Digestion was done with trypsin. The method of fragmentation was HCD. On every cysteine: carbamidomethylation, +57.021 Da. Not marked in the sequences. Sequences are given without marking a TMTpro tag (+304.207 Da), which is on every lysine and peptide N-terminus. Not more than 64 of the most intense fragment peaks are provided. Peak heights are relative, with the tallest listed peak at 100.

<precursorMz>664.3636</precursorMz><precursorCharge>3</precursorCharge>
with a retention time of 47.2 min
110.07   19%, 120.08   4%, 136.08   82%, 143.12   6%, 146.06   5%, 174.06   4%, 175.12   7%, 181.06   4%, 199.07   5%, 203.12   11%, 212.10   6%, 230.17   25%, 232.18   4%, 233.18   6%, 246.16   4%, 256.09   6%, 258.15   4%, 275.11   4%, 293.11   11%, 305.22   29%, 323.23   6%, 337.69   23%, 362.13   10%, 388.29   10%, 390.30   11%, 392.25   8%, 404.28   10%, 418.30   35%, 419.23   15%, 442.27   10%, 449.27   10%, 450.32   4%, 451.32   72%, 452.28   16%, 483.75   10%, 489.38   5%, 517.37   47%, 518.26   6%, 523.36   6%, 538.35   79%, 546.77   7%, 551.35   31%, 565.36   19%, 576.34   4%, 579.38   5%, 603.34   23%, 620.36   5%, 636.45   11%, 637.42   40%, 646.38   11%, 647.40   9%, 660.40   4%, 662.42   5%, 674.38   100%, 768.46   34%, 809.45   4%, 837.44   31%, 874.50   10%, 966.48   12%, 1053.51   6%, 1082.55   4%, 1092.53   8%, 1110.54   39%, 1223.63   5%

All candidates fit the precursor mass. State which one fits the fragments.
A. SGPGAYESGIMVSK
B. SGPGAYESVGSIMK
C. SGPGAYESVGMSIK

Choice A (SGPGAYESGIMVSK).

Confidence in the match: 0.99
What each peak is:
b_5+ 674.38
immonium Y 136.08
y_2+ 538.35
y_1+ 451.32
y_3+ 637.42
b_9+ 1110.54
y_4+ 768.46
b_6+ 837.44
cleaved tag 305.22
b_4+ 603.34
b_7+ 966.48
internal-YE 293.11
b_2+ 449.27
b_1+ 392.25
b_9-H2O+ 1092.53
b_8+ 1053.51
internal-GPG 212.10
b_10+ 1223.63
a_6+ 809.45
internal-SGI 258.15